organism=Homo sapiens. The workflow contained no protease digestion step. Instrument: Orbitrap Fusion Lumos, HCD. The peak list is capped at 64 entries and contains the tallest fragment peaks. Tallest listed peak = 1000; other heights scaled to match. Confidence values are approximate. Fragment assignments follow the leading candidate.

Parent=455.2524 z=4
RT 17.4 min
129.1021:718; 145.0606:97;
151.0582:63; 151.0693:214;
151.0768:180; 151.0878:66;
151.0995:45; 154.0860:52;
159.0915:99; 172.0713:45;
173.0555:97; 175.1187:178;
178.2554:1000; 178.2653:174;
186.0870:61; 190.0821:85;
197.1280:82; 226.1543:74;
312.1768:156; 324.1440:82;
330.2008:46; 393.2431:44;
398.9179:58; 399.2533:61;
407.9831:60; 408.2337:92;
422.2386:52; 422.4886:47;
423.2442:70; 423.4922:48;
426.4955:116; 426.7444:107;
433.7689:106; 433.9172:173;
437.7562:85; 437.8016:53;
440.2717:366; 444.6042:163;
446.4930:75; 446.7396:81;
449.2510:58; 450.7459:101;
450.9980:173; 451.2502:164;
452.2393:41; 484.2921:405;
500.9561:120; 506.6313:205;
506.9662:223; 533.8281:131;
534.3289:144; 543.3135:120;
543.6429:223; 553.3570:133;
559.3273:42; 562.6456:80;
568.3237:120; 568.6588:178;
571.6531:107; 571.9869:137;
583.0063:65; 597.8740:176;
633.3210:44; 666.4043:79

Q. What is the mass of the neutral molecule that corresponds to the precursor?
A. M = (m/z − 1.00728) × 4 = 1816.980 Da.

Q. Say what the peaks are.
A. 175.12 y1 +R | 312.18 y2 +H | 440.27 y3 +K | 553.36 y4 +I | 433.77 y7++ +ANK | 484.29 y8++ +T | 533.83 y9++ +V | 597.87 y10++ +K | 398.92 y10+++ | 666.40 y11++ +H | 444.60 y11+++ | 506.63 y12+++ +W | 568.32 y14+++ +GQ | 426.50 y14++++ | 173.06 b2 +DG | 633.32 b11++ | 423.24 y3-NH3 | 145.06 a2 | 450.75 precursor-H2O++++ | 451.00 precursor-NH3++++ | 452.24 int WHK | 159.09 immonium W | 399.25 y10+++ iso1 | 426.74 y14++++ iso1 | 451.25 precursor-NH3++++ iso1 | 506.97 y12+++ iso1 | 534.33 y9++ iso1 | 568.66 y14+++ iso1

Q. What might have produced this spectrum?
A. DGQWHKVTANKIKHR (very high)